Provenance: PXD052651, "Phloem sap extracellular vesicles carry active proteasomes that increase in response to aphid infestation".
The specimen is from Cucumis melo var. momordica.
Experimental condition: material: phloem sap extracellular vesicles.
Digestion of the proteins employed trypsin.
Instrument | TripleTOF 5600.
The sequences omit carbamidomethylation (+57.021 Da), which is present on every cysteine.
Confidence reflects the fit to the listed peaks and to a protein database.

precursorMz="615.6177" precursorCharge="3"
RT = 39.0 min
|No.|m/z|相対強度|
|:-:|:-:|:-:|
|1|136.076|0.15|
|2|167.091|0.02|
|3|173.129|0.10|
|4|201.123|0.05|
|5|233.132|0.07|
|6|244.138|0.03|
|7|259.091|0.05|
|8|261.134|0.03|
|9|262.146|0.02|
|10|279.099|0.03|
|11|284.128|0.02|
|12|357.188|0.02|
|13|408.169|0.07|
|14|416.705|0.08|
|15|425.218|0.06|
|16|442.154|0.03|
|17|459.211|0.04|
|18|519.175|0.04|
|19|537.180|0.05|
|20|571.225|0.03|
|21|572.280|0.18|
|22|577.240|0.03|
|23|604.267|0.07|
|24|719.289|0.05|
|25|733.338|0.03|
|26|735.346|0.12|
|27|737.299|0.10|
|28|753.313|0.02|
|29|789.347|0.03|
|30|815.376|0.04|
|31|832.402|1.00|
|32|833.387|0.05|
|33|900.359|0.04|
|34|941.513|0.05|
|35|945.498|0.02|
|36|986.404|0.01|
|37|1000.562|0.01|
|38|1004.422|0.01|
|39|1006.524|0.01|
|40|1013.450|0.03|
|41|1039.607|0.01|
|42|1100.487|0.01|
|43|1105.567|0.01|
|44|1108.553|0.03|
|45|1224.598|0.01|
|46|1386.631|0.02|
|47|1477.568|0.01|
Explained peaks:
136.076: imm(Y)
173.129: a2
201.123: b2
244.138: y2-H2O
259.091: int. EE
262.146: y2
279.099: int. YD
416.705: y6^2
425.218: y3
459.211: b4
537.180: int. EEYD
572.280: y4
604.267: b5-H2O
719.289: b6-H2O
735.346: y5
737.299: b6
815.376: y6-NH3
832.402: y6
900.359: b7
945.498: y7
1013.450: b8
1108.553: y8
1386.631: y10
Plausible peptides:
* SIEEYDYLPYFYSR | 0.99
Modifications: none | Intensity explained: 78% | Bond coverage: 9 of 13 | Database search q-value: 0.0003 | Organism: Cucumis melo